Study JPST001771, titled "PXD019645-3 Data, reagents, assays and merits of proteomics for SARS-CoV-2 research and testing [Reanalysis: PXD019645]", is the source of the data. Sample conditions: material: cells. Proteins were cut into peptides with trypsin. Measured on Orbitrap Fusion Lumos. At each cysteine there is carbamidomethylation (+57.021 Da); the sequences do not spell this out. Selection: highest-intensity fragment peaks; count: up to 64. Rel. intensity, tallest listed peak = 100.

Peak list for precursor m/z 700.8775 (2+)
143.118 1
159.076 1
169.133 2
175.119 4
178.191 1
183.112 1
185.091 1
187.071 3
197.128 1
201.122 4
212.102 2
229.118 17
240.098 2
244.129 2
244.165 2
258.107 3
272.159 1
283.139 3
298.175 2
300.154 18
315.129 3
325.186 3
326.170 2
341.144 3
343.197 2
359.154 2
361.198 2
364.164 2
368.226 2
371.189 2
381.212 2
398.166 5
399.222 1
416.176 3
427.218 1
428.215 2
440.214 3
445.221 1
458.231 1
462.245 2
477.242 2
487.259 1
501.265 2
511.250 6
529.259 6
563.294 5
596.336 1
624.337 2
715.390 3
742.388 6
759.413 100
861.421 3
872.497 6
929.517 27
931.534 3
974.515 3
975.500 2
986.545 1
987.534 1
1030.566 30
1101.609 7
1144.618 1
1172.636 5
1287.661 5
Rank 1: IDAATGIPVTTWR (prob. 99%)
Formula: C63H101N17O19; Theoretical neutral mass: 1399.7460 Da; Mass error: -3.9 ppm; Explained intensity: 81%; Backbone bonds with an ion: 11 of 12; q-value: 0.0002
Peak identities: {"y(1)": 175.12, "y(2)": 361.20, "y(3)": 462.25, "y(4)": 563.29, "y(6)": 759.41, "y(7)": 872.50, "y(8)": 929.52, "y(9)": 1030.57, "y(10)": 1101.61, "y(11)": 1172.64, "y(12)": 1287.66, "b(2)": 229.12, "b(3)": 300.15, "b(4)": 371.19, "b(6)": 529.26, "y(3)-NH3": 445.22, "y(6)-NH3": 742.39, "b(6)-H2O": 511.25, "b(7)-H2O": 624.34, "a(2)": 201.12, "a(3)": 272.16, "a(4)": 343.20, "a(6)": 501.27, "int(TG)": 159.08, "int(PV-CO)": 169.13, "int(DA)": 187.07, "int(PV)": 197.13, "int(AAT)": 244.13, "int(DAA)": 258.11, "int(PVT)": 298.18, "int(DAAT)": 359.15, "int(PVTT)": 399.22}